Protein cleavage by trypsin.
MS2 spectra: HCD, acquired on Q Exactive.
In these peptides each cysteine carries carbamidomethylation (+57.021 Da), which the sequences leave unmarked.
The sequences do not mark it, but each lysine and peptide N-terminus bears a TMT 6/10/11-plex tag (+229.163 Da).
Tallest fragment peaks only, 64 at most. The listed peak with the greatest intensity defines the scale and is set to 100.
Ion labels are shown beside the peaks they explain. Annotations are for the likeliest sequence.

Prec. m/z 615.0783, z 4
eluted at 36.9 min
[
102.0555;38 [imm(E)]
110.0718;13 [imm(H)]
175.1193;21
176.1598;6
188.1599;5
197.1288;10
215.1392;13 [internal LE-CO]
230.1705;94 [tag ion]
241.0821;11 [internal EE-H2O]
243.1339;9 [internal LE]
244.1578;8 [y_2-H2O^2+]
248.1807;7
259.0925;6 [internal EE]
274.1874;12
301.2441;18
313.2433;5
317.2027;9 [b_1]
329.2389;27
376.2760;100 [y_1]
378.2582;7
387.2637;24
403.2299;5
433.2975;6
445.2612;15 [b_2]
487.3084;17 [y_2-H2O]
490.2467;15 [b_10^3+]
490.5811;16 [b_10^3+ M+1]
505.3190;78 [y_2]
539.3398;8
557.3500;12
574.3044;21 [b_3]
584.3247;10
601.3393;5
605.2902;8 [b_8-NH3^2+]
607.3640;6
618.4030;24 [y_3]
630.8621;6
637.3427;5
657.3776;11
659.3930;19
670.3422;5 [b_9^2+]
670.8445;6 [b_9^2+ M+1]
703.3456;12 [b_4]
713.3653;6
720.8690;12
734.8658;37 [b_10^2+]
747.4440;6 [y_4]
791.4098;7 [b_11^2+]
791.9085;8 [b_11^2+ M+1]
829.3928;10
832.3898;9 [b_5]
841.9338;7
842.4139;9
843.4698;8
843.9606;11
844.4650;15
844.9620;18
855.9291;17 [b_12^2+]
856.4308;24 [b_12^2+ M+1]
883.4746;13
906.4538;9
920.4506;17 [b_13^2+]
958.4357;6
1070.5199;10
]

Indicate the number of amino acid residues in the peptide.
Number of residues: 16.

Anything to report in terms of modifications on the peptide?
Negative.

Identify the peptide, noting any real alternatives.
1. SQEEETHRLEIEELEK: 99%

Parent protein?
Titin (Ttn, A2ASS6), residues 9504 to 9519.

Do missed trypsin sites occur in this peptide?
1 missed, following R8.

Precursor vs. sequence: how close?
That is an error of +1.6 ppm, since the calculated m/z is 615.0773.